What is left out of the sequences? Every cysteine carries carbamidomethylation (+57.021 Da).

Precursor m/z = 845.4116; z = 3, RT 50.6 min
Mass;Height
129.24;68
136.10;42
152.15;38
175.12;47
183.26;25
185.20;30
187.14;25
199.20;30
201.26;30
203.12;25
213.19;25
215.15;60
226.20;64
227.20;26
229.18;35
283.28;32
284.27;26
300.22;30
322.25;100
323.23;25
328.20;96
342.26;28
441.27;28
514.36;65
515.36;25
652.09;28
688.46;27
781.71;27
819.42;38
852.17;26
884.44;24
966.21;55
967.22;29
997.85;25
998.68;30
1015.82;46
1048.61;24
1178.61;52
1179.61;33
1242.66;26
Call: VDILVNNAGGGGPKPFDMPM[Oxidation]ADFR (0.45) or VDILVNNAGGGGPKPFDM[Oxidation]PMADFR (0.45)
The doubt is over which residue is modified.
Source protein: 7alpha-hydroxysteroid dehydrogenase (hdhA, P0AET9); Taxon: Escherichia coli; Precursor neutral mass: 2533.213 Da
Labelled peaks for the first candidate:
* 175.12 = y1
* 187.14 = a2
* 215.15 = b2
* 300.22 = a3
* 322.25 = y2
* 328.20 = b3
* 441.27 = b4
* 997.85 = y19++
* 1242.66 = y10

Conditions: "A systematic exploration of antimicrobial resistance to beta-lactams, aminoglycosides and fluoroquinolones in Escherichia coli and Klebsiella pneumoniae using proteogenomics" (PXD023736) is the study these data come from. The sample comes from Escherichia coli. Conditions of this sample: material: cell pellet; medium: Mueller-Hinton II broth; time: overnight culture. Proteolysis was carried out with trypsin. Mass spectrometer Orbitrap Fusion Lumos, fragmentation HCD. Fragment m/z values are accurate only to about 0.5.